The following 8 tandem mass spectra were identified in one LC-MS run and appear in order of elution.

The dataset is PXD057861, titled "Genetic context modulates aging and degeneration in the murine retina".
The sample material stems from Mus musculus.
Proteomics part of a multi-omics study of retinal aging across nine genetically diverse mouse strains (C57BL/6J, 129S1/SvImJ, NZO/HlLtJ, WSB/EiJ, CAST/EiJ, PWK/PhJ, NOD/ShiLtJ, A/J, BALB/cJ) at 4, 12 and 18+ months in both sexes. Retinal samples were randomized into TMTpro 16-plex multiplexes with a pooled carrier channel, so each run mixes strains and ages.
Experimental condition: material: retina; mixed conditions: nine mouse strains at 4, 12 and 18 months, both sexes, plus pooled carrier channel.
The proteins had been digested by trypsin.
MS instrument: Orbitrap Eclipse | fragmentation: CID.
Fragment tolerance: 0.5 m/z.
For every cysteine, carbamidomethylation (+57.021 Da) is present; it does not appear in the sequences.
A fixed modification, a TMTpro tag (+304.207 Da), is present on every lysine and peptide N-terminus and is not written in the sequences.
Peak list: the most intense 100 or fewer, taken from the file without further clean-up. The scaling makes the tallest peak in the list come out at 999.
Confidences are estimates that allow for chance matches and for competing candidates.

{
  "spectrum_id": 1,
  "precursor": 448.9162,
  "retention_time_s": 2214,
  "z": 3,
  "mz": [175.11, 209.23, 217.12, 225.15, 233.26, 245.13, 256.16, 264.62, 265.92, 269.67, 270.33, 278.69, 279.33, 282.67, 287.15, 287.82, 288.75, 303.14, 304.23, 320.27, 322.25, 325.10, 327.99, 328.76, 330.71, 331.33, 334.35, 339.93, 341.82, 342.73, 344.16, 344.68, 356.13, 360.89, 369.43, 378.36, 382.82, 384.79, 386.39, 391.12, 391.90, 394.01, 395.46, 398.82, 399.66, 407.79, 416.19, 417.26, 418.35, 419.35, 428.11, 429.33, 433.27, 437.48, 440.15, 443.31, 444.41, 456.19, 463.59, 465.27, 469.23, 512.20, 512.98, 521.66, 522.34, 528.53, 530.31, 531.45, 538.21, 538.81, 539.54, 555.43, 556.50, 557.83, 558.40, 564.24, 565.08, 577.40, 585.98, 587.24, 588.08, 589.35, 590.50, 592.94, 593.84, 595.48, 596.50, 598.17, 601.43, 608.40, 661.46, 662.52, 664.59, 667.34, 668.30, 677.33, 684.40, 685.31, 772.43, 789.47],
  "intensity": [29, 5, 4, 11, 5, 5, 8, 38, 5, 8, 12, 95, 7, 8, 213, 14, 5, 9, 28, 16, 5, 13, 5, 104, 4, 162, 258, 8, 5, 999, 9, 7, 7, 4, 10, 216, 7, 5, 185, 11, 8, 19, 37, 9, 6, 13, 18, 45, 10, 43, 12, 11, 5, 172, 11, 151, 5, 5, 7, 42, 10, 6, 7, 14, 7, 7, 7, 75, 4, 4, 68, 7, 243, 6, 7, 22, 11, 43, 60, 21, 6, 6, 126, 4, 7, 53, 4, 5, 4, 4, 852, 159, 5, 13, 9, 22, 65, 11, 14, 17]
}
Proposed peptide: NHQPFLER
How sure: confident, 99%
Mass error: -0.2 ppm
Labelled peaks: 175.11 [y1 +R], 304.23 [y2 +E], 417.26 [y3 +L], 564.24 [y4 +F], 661.46 [y5 +P], 331.33 [y5++], 395.46 [y6++ +Q], 419.35 [b1 +N], 556.50 [b2 +H], 278.69 [b2++], 684.40 [b3 +Q], 342.73 [b3++], 585.98 [b7++], 287.15 [y2-NH3], 386.39 [y6-H2O++], 443.31 [p-H2O+++], 418.35 [y3 M+1], 565.08 [y4 M+1], 662.52 [y5 M+1], 685.31 [b3 M+1]

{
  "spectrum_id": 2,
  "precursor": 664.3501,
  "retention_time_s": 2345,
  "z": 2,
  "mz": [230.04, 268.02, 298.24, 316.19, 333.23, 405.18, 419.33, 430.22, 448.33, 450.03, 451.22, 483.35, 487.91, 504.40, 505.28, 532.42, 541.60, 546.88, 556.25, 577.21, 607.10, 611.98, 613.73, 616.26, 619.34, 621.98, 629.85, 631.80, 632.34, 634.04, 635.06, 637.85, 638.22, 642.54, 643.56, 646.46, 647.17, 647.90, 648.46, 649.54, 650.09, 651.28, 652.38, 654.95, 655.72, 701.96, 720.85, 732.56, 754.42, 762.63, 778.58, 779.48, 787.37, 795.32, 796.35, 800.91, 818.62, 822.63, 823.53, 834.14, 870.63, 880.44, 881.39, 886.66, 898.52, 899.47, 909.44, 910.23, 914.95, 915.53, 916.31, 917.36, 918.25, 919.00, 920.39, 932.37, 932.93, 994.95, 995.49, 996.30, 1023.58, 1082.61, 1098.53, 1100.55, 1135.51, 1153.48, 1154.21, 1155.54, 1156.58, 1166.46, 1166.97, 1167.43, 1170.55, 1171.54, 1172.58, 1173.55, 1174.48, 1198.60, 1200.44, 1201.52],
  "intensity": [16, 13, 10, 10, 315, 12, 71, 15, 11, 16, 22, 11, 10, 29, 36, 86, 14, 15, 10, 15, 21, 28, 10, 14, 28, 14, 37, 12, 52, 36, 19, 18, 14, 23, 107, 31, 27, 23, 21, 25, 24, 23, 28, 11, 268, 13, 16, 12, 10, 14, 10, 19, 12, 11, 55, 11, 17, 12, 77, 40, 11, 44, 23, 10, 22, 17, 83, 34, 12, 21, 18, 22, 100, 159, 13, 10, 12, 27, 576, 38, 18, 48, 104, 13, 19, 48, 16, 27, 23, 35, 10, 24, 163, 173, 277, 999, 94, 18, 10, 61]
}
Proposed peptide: NIQYGDSAR
How sure: confident, 99%
Mass error: +0.3 ppm
Labelled peaks: 333.23 [y3 +SAR], 505.28 [y5 +GD], 796.35 [y7 +QY], 909.44 [y8 +I], 419.33 [b1 +N], 532.42 [b2 +I], 823.53 [b4 +QY], 880.44 [b5 +G], 995.49 [b6 +D], 1082.61 [b7 +S], 1153.48 [b8 +A], 642.54 [b3-H2O], 643.56 [b3-NH3], 504.40 [a2], 632.34 [a3], 881.39 [b5 M+1], 996.30 [b6 M+1]

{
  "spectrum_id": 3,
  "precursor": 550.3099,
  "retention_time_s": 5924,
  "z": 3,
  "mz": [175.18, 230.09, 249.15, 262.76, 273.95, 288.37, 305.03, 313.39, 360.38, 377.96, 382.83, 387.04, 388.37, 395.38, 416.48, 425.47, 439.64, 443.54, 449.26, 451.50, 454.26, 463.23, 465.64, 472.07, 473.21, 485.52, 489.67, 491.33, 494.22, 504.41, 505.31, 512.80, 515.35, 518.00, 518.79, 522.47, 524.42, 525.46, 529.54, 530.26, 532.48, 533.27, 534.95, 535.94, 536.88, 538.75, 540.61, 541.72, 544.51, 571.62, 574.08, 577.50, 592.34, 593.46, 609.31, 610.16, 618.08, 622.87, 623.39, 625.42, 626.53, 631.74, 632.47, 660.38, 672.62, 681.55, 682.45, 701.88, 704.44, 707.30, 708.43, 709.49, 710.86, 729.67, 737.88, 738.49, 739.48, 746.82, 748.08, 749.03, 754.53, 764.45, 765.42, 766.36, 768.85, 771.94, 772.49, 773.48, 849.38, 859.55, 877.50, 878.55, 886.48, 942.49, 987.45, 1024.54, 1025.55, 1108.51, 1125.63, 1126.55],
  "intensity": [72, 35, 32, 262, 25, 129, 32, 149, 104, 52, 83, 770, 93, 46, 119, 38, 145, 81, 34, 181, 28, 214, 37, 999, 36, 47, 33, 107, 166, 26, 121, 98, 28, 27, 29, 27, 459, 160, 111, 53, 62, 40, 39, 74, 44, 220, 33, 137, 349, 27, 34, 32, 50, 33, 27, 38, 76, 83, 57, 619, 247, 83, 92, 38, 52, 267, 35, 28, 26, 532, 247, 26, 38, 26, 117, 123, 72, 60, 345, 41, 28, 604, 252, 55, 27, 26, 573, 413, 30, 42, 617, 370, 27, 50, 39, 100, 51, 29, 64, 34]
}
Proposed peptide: WTDGLFTHVLR
How sure: confident, 99%
Mass error: +1.3 ppm
Labelled peaks: 175.18 [y1 +R], 288.37 [y2 +L], 524.42 [y4 +HV], 262.76 [y4++], 625.42 [y5 +T], 313.39 [y5++], 772.49 [y6 +F], 443.54 [y7++ +L], 942.49 [y8 +G], 472.07 [y8++], 529.54 [y9++ +D], 491.33 [b1 +W], 592.34 [b2 +T], 707.30 [b3 +D], 764.45 [b4 +G], 382.83 [b4++], 877.50 [b5 +L], 439.64 [b5++], 1024.54 [b6 +F], 512.80 [b6++], 1125.63 [b7 +T], 631.74 [b8++ +H], 681.55 [b9++ +V], 737.88 [b10++ +L], 622.87 [b8-H2O++], 387.04 [y6++ or y10+++], 544.51 [p-H2O+++], 525.46 [y4 M+1], 626.53 [y5 M+1], 708.43 [b3 M+1], 765.42 [b4 M+1], 878.55 [b5 M+1], 1025.55 [b6 M+1], 1126.55 [b7 M+1]

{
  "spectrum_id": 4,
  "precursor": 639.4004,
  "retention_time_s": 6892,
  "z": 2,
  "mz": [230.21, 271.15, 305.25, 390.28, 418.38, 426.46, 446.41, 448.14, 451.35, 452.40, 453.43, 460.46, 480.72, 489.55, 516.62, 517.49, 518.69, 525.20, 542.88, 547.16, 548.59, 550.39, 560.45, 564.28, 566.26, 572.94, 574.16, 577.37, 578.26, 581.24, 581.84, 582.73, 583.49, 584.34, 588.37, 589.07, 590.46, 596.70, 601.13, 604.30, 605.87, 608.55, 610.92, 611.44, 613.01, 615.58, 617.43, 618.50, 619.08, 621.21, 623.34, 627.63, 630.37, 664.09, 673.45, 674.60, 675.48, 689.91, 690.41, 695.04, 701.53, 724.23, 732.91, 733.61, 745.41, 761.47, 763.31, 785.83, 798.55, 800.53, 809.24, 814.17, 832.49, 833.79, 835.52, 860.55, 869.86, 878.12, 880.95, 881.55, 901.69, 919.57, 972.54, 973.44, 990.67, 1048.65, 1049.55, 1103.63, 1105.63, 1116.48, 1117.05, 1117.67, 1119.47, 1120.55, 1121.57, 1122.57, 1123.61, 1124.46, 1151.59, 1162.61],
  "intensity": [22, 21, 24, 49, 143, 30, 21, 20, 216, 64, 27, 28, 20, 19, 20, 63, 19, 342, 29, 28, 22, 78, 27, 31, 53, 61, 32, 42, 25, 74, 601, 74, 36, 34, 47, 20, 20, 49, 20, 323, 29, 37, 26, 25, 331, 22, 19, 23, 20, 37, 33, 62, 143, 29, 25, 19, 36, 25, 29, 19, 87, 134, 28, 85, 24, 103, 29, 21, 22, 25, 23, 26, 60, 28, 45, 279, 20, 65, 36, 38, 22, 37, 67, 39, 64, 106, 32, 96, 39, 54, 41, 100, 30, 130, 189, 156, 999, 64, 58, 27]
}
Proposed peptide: LVALMSAIR
How sure: fairly confident, 90%
Mass error: +0.1 ppm
Labelled peaks: 577.37 [y5], 690.41 [y6 +L], 761.47 [y7 +A], 860.55 [y8 +V], 418.38 [b1 +L], 517.49 [b2 +V], 588.37 [b3 +A], 701.53 [b4 +L], 832.49 [b5 +M], 919.57 [b6 +S], 990.67 [b7 +A], 1103.63 [b8 +I], 972.54 [b7-H2O], 390.28 [a1], 560.45 [a3], 630.37 [p-H2O++], 973.44 [b7-H2O M+1]

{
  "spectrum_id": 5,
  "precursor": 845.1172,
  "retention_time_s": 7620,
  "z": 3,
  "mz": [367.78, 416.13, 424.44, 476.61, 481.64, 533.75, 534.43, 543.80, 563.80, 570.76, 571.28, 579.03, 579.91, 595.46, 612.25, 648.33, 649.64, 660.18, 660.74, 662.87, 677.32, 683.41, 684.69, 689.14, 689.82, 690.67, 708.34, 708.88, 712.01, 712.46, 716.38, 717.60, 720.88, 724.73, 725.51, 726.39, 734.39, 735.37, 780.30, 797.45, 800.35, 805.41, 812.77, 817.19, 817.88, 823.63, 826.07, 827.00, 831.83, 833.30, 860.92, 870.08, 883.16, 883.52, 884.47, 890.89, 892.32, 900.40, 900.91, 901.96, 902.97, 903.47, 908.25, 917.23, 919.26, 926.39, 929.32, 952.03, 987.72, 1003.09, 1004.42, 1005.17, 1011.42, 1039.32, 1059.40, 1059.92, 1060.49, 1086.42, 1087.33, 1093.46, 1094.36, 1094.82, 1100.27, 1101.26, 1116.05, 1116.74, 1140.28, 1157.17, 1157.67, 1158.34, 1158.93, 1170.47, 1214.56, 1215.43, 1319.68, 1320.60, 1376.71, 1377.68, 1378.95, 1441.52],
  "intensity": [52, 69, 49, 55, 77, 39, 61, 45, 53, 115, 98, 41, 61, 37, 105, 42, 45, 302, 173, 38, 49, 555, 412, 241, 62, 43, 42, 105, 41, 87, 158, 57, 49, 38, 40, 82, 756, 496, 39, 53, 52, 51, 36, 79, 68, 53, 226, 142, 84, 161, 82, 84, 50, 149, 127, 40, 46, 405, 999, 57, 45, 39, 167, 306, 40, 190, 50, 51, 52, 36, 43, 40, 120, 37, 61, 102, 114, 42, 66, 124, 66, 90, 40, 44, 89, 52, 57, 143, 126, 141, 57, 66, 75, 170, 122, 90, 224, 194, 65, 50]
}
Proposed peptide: GGGGGGSPGPTAGPEPLSLPGILHF
How sure: confident, 99%
Mass error: +0.0 ppm
Labelled peaks: 683.41 [y6], 883.52 [y8 +SL], 1093.46 [y10 +PL], 1319.68 [y12 +PE], 660.18 [y12++], 1376.71 [y13 +G], 689.14 [y13++], 823.63 [y16++ +PTA], 900.91 [y18++ +PG], 734.39 [b7], 1157.67 [b12], 1214.56 [b13 +G], 720.88 [b15++ +PE], 826.07 [b17++ +PL], 926.39 [b19++ +SL], 1059.92 [b22++ +PGI], 1116.05 [b23++ +L], 716.38 [b7-H2O], 917.23 [b19-H2O++], 1094.36 [y10 M+1], 1320.60 [y12 M+1], 1377.68 [y13 M+1]

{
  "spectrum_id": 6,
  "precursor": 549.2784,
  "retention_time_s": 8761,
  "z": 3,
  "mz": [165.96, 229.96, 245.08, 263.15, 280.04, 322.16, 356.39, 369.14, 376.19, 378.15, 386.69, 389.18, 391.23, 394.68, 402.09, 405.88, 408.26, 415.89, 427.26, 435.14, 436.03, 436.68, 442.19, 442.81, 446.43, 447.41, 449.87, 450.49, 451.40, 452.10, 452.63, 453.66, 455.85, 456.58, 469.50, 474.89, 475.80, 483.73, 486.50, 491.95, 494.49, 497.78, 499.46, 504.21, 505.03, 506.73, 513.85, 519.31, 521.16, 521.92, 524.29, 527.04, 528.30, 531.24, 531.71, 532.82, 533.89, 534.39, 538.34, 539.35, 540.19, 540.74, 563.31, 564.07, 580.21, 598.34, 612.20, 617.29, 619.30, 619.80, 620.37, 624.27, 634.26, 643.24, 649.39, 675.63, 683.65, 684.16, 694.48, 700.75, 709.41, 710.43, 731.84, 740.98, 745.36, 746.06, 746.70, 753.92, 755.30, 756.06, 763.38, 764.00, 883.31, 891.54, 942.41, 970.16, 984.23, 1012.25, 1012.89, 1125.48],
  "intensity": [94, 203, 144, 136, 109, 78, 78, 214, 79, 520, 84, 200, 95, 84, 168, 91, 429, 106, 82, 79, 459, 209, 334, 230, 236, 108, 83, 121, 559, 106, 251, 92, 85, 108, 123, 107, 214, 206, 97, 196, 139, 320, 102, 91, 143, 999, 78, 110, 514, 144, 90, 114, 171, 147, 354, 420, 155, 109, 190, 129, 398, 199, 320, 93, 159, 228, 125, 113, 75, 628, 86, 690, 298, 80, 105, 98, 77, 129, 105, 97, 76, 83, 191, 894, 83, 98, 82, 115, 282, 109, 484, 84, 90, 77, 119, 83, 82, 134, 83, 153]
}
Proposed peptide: FGDMQEIIQNF
How sure: confident, 99%
Mass error: -0.5 ppm
Labelled peaks: 165.96 [y1 +F], 280.04 [y2 +N], 408.26 [y3 +Q], 521.16 [y4 +I], 634.26 [y5 +I], 763.38 [y6 +E], 891.54 [y7 +Q], 624.27 [b3 +FGD], 755.30 [b4 +M], 378.15 [b4++], 883.31 [b5 +Q], 442.19 [b5++], 506.73 [b6++ +E], 1125.48 [b7 +I], 563.31 [b7++], 619.80 [b8++ +I], 683.65 [b9++ +Q], 740.98 [b10++ +N], 504.21 [y4-NH3], 497.78 [b6-H2O++]

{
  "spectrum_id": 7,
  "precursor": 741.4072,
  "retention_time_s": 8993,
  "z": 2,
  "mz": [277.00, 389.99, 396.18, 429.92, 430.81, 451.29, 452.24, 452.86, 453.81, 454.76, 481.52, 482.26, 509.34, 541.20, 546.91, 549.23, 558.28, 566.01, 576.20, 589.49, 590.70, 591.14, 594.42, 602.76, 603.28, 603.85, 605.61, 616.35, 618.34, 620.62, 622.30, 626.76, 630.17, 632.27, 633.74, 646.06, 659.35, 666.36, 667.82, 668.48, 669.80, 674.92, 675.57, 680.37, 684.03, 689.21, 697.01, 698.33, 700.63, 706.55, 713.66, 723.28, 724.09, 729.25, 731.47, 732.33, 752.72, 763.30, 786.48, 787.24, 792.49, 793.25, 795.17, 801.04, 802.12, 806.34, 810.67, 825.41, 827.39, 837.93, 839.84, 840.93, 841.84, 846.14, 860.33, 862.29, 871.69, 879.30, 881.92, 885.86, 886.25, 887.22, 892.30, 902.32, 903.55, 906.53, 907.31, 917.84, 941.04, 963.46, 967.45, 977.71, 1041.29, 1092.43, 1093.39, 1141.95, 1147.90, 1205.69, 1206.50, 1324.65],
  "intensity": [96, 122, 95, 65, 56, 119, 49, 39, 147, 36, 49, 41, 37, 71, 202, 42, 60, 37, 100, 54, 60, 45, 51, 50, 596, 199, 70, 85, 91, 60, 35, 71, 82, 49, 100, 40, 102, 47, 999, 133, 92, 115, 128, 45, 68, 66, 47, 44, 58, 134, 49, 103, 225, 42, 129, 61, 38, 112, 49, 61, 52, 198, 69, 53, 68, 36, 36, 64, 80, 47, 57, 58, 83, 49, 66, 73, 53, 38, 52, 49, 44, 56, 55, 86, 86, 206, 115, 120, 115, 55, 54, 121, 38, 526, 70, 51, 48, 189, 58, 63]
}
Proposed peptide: FVELLGELEE
How sure: fairly confident, 90%
Mass error: +0.9 ppm
Labelled peaks: 277.00 [y2 +EE], 389.99 [y3 +L], 576.20 [y5 +GE], 689.21 [y6 +L], 802.12 [y7 +L], 680.37 [b3 +FVE], 793.25 [b4 +L], 906.53 [b5 +L], 963.46 [b6 +G], 1092.43 [b7 +E], 1205.69 [b8 +L], 1093.39 [b7 M+1], 1206.50 [b8 M+1]

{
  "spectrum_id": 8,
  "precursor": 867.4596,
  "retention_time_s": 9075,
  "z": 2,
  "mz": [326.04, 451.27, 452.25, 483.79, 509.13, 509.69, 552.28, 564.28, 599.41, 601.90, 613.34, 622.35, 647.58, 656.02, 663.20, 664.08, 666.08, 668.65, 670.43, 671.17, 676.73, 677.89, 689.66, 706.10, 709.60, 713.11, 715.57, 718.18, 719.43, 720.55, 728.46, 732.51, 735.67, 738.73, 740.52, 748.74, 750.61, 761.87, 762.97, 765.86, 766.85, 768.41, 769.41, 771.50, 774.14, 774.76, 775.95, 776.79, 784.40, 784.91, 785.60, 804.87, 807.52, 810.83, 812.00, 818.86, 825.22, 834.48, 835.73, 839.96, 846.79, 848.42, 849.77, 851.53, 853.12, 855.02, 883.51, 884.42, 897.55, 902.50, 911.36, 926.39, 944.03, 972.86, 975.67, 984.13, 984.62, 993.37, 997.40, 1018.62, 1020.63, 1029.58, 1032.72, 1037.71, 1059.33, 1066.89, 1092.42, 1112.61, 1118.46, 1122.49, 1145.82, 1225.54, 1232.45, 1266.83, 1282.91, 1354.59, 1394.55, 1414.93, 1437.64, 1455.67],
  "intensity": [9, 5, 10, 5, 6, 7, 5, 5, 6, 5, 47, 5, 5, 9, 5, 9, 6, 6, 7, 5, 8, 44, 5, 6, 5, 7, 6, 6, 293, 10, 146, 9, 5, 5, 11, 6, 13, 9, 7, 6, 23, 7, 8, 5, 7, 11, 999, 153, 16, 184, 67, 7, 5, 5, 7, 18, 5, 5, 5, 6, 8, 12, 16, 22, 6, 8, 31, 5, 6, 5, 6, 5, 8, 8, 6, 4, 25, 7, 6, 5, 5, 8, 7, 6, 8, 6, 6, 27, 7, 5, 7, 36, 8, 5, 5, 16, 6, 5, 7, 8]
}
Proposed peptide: FCTGLTQIETLF
How sure: fairly confident, 90%
Mass error: +0.9 ppm
Labelled peaks: 851.53 [y7], 883.51 [b5], 984.62 [b6 +T], 1112.61 [b7 +Q], 1225.54 [b8 +I], 884.42 [b5 M+1]